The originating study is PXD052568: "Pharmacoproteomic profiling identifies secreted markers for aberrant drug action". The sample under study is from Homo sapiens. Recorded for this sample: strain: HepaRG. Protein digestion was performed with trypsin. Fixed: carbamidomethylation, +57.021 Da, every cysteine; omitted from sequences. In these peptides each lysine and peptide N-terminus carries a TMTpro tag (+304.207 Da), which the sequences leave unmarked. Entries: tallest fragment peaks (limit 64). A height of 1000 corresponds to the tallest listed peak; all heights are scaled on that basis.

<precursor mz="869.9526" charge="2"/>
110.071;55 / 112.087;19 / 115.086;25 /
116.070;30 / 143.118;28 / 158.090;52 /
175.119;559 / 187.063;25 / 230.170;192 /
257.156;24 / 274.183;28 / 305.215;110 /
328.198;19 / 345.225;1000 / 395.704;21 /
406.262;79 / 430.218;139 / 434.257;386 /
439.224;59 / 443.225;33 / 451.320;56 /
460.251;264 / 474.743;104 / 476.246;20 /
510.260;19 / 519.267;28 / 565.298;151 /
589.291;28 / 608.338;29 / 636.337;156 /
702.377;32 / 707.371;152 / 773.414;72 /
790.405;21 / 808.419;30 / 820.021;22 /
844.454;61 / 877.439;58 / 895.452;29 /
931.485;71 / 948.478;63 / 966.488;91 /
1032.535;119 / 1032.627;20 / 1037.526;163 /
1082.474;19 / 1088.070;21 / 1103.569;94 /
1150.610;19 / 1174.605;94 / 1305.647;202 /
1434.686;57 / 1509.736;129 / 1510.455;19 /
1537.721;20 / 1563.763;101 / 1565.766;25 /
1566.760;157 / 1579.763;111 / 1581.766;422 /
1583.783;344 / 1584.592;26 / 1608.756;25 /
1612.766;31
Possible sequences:
  EMAATSAAIEDAVR (secure)
Chemical formula: C66[13C]7H124N18[15N]2O26S
Calculated monoisotopic mass: 1737.8892 Da
Bonds covered: 12 of 13
Peak labels:
175.12 y1
345.23 y3
460.25 y4
589.29 y5
702.38 y6
773.41 y7
844.45 y8
931.49 y9
1032.54 y10
1103.57 y11
1174.61 y12
1305.65 y13
434.26 b1
565.30 b2
636.34 b3
707.37 b4
808.42 b5
895.45 b6
966.49 b7
1037.53 b8
1150.61 b9
328.20 y3-17
443.23 y4-17
790.41 b5-18
877.44 b6-18
948.48 b7-18
406.26 a1
608.34 a3
112.09 imm. R-17
305.22 intact tag